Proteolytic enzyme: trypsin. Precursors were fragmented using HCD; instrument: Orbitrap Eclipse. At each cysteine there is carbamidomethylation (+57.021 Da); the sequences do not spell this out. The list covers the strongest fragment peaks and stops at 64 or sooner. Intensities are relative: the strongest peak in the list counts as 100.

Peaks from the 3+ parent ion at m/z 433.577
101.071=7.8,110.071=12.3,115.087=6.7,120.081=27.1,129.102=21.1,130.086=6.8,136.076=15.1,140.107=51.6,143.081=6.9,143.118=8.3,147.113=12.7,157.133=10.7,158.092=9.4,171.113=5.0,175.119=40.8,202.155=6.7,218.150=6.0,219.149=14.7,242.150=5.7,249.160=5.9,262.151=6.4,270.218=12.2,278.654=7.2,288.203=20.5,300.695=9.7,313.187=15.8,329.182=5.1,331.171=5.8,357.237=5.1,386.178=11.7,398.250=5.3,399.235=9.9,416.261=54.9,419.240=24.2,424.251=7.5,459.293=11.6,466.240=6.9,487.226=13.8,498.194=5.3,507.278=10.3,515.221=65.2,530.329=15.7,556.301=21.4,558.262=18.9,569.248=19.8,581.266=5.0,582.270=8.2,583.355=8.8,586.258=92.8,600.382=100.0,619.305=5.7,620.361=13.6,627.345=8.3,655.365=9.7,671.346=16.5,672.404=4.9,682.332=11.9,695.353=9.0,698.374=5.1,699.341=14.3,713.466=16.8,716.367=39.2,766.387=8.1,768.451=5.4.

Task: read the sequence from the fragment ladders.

Precursor record: m/z 433.577 | charge 3+ | neutral mass 1297.709 Da.

y ions read from the C-terminal end; the starting point is water plus a proton (19.018):
y1 175.119: +156.101 = R
y2 288.203: +113.084 = L/I
y3 416.261: +128.058 = Q
y ion 600.382: +184.121 = perhaps A + L/I (order unknown)
y ion 713.466: +113.084 = L/I
The gap from the last y ion to the whole peptide (MH+) is 585.25, which corresponds to an unresolved gap

For the b series, read from the N-terminus and start from a proton (1.007):
b ion 386.178: +385.171 = an unresolved gap
b ion 515.221: +129.043 = E
b ion 586.258: +71.037 = A
b ion 699.341: +113.083 = L/I

What the steps support is (385.171 Da)EAL(184.121 Da)QLR; they leave the rest open. Mass does not tell L from I, so L stands for either.

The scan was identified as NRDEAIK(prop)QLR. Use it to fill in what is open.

385.171: NRD, 385.171 by calculation
184.121: K(prop), 184.121 by calculation
Total: 1297.710 Da calculated, 1297.709 Da from the precursor.

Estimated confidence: good, 90%
Marked peaks:
| m/z | ion |
|---|---|
| 101.071 | Q immonium |
| 158.092 | y1-NH3 |
| 175.119 | y1 |
| 242.150 | int. QL |
| 288.203 | y2 |
| 300.695 | y4++ |
| 313.187 | int. K(prop)Q |
| 357.237 | y5++ |
| 386.178 | b3 |
| 398.250 | y3-H2O |
| 399.235 | y3-NH3 |
| 416.261 | y3 |
| 487.226 | a4 |
| 498.194 | b4-NH3 |
| 515.221 | b4 |
| 558.262 | a5 |
| 583.355 | y4-NH3 |
| 586.258 | b5 |
| 600.382 | y4 |
| 671.346 | a6 |
| 699.341 | b6 |
| 713.466 | y5 |